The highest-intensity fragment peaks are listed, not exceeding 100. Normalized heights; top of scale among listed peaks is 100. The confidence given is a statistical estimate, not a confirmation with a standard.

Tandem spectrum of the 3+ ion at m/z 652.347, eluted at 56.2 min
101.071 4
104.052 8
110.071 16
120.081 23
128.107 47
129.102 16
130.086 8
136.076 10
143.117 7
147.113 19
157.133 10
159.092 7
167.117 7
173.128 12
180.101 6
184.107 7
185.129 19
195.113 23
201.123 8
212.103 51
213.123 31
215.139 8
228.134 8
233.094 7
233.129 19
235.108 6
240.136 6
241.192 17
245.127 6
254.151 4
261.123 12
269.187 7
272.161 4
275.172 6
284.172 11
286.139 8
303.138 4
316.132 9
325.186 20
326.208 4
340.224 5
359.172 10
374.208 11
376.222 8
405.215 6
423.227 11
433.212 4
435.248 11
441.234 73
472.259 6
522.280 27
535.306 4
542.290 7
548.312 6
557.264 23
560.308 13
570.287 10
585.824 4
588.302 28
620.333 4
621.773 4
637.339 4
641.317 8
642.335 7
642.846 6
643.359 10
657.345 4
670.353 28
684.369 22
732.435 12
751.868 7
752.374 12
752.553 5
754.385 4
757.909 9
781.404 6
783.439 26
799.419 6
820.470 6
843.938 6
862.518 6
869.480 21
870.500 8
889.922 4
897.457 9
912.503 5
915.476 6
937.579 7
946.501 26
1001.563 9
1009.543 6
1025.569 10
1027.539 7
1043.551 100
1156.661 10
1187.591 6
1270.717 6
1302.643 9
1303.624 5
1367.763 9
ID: [Acetyl]-LGLDFPNLPYLIDGTHK - secure
Modifications: acetylation on the N-terminus
Calculated mass: 1954.0200 Da
Share of listed intensity explained: 64%
Cleavages seen: 11 of 16
From protein: Glutathione S-transferase Mu 2 (GSTM2, P28161)
Position in protein: 53-69
Residues the ladder does not order: L1-G2, P6-L8, D13-T15
What each peak is: Imm-H at 110.07 | Imm-F at 120.08 | a1 at 128.11 | y1-H2O at 129.10 | y1-NH3 at 130.09 | Imm-Y at 136.08 | y1 at 147.11 | y3-H2O++ at 184.11 | a2 at 185.13 | b2-H2O at 195.11 | int(PN) at 212.10 | b2 at 213.12 | int(NL) at 228.13 | int(PY-CO) at 233.13 | int(FP) at 245.13 | int(PY) at 261.12 | y2 at 284.17 | int(GLD) at 286.14 | int(PNL) at 325.19 | b3 at 326.21 | int(FPN) at 359.17 | int(LPY) at 374.21 | b4-H2O at 423.23 | b4 at 441.23 | int(FPNL) at 472.26 | y9++ at 522.28 | y5 at 557.26 | a5 at 560.31 | b5-H2O at 570.29 | b5 at 588.30 | y6 at 670.35 | y12++ at 684.37 | y13++ at 757.91 | y7 at 783.44 | y8 at 946.50 | b9 at 1009.54 | y9 at 1043.55

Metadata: Source organism: Homo sapiens. The enzyme used for digestion was trypsin. Method used for fragmentation: HCD.